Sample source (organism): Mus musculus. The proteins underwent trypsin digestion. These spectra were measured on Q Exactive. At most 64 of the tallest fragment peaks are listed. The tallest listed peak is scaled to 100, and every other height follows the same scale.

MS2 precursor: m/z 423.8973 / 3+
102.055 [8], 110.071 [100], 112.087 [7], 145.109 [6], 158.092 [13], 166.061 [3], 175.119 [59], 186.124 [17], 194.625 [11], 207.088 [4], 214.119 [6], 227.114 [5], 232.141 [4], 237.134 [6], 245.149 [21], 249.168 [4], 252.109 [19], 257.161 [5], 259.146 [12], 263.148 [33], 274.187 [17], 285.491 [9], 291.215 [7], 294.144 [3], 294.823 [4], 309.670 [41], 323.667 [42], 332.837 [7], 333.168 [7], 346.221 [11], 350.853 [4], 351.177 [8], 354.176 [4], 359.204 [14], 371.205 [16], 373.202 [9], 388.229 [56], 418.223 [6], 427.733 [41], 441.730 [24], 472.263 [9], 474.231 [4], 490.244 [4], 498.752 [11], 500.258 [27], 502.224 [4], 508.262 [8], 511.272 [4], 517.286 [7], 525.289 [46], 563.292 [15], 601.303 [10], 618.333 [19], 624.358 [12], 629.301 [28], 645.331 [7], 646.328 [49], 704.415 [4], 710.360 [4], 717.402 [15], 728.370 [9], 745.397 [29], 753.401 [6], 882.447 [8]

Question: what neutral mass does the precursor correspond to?
A neutral mass of 1268.670 Da follows from (m/z − 1.00728) × 3.

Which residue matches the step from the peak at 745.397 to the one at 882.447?
The difference is 137.050, which corresponds to histidine (H), residue mass 137.059.

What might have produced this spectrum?
[+144.1021]-SREEVHNVR
Probability correct: 0.99
Not ruled out: none

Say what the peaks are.
m/z 175.119: y1
m/z 274.187: y2
m/z 388.229: y3
m/z 525.289: y4
m/z 263.148: y4(2+)
m/z 624.358: y5
m/z 753.401: y6
m/z 232.141: b1
m/z 194.625: b2(2+)
m/z 517.286: b3
m/z 259.146: b3(2+)
m/z 646.328: b4
m/z 323.667: b4(2+)
m/z 745.397: b5
m/z 373.202: b5(2+)
m/z 882.447: b6
m/z 441.730: b6(2+)
m/z 498.752: b7(2+)
m/z 158.092: y1-NH3
m/z 257.161: y2-NH3
m/z 371.205: y3-NH3
m/z 508.262: y4-NH3
m/z 500.258: b3-NH3
m/z 629.301: b4-NH3
m/z 728.370: b5-NH3
m/z 490.244: b7-NH3(2+)
m/z 618.333: a4
m/z 717.402: a5
m/z 418.223: precursor-NH3(3+)
m/z 186.124: int. NV-CO
m/z 214.119: int. NV
m/z 237.134: int. VH
m/z 252.109: int. HN
m/z 351.177: int. VHN
m/z 102.055: Imm-E
m/z 110.071: Imm-H
m/z 112.087: Imm-R-NH3
m/z 145.109: cleaved tag

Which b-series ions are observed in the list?
b1, b2, b3, b4, b5, b6 and b7.

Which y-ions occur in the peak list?
y1, y2, y3, y4, y5 and y6.

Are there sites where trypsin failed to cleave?
1, located after R2.